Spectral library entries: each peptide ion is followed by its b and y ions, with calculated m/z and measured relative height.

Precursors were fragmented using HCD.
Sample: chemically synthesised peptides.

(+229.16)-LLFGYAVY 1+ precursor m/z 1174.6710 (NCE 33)
281.15 , 20 (y2)
343.25 , 869 (b1)
456.34 , 999 (b2)
603.41 , 539 (b3)
660.43 , 699 (b4)
823.49 , 849 (b5)
894.53 , 999 (b6)
993.60 , 370 (b7)

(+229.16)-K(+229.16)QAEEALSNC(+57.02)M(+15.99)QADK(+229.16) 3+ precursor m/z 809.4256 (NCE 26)
376.28 , 500 (y1)
419.22 , 83 (y5++)
458.29 , 166 (b4++)
491.30 , 375 (y2)
499.24 , 208 (y6++)
522.81 , 291 (b5++)
556.26 , 125 (y7++)
558.33 , 624 (b6++)
562.34 , 458 (y3)
599.77 , 166 (y8++)
614.87 , 999 (b7++)
656.32 , 83 (y9++)
658.38 , 541 (b8++)
690.40 , 375 (y4)
691.83 , 42 (y10++)
715.41 , 333 (b9++)
795.42 , 458 (b10++)
837.43 , 250 (y5)
868.94 , 291 (b11++)
915.57 , 42 (b4)
932.97 , 333 (b12++)
968.49 , 250 (b13++)
997.46 , 166 (y6)
1026.00 , 333 (b14++)
1044.61 , 83 (b5)
1111.51 , 166 (y7)
1115.65 , 125 (b6)
1198.54 , 208 (y8)
1228.73 , 208 (b7)
1311.62 , 42 (y9)
1315.76 , 125 (b8)
1429.81 , 125 (b9)

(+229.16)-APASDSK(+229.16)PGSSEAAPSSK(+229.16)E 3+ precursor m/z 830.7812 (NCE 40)
301.21 , 969 (b1)
398.26 , 50 (b2)
469.30 , 50 (b3)
505.32 , 120 (y2)
556.33 , 40 (b4)
558.33 , 250 (b7++)
592.35 , 140 (y3)
635.36 , 50 (b9++)
671.36 , 420 (b5)
678.88 , 40 (b10++)
679.38 , 140 (y4)
722.40 , 50 (b11++)
776.44 , 999 (y5)
786.92 , 220 (b12++)
822.44 , 180 (b13++)
847.47 , 270 (y6)
857.95 , 130 (b14++)
910.49 , 250 (y14++)
918.51 , 190 (y7)
968.01 , 30 (y15++)
1011.52 , 40 (y16++)
1047.55 , 70 (y8)
1095.57 , 230 (y18++)
1115.65 , 70 (b7)
1134.58 , 60 (y9)
1375.69 , 270 (y12)